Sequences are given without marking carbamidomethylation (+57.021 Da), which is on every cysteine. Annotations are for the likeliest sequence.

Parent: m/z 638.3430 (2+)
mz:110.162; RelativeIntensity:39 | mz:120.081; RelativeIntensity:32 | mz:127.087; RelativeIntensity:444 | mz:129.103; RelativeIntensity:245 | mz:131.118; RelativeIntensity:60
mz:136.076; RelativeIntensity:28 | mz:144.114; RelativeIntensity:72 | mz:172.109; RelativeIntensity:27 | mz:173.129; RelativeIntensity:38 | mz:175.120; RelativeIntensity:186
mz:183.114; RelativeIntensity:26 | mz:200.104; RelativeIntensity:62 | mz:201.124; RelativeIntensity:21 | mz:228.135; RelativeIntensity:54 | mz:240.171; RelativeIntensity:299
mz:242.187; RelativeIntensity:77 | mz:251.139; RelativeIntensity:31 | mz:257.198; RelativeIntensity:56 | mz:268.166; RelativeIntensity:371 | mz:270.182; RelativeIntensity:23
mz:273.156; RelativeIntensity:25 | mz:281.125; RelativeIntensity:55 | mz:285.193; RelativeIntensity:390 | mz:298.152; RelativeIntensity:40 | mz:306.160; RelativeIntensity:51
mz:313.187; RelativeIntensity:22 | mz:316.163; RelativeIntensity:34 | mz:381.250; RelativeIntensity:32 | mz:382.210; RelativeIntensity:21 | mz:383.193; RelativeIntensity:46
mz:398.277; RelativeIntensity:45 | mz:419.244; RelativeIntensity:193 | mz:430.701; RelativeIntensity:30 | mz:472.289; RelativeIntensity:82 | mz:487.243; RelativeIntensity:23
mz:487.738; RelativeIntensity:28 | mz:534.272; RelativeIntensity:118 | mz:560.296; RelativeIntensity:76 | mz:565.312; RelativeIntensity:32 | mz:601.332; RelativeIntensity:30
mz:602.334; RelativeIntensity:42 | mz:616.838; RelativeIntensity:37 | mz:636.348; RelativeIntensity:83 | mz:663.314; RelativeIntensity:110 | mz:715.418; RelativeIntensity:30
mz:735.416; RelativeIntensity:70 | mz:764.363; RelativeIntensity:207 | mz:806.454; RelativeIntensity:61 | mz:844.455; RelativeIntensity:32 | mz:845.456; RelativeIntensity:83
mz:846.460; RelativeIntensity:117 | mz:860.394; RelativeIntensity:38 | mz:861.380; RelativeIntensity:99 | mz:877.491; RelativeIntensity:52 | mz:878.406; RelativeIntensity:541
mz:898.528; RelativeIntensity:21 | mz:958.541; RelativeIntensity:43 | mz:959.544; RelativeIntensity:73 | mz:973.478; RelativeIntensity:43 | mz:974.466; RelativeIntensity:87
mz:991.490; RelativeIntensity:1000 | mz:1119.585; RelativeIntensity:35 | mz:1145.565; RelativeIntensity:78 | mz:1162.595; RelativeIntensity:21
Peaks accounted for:
y1 +R: 175.120
y2 +M: 306.160
y3 +I: 419.244
y4 +D: 534.272
y5 +E: 663.314
y6 +T: 764.363
y7 +N: 878.406
y8 +L: 991.490
y9 +K(carb): 1162.595
b2 +IK(carb): 285.193
b3 +L: 398.277
y7-H2O: 860.394
y7-NH3: 861.380
y7-H2O++: 430.701
y8-H2O: 973.478
y8-NH3: 974.466
y8-H2O++: 487.243
y8-NH3++: 487.738
y9-NH3: 1145.565
b2-NH3: 268.166
b3-NH3: 381.250
a2: 257.198
int. LN: 228.135
Hits:
* IK(carb)LNTEDIMR	0.75
* (carb)-IKLNTEDIMR	0.10
Same sequence; the site is what is uncertain.

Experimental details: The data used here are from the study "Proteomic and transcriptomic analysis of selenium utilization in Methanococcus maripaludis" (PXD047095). This sample is of Methanococcus maripaludis origin. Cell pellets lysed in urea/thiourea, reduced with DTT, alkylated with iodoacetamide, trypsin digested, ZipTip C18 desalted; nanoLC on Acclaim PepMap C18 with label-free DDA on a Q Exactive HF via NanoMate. Digestion protease: trypsin. Peptide fragmentation: HCD.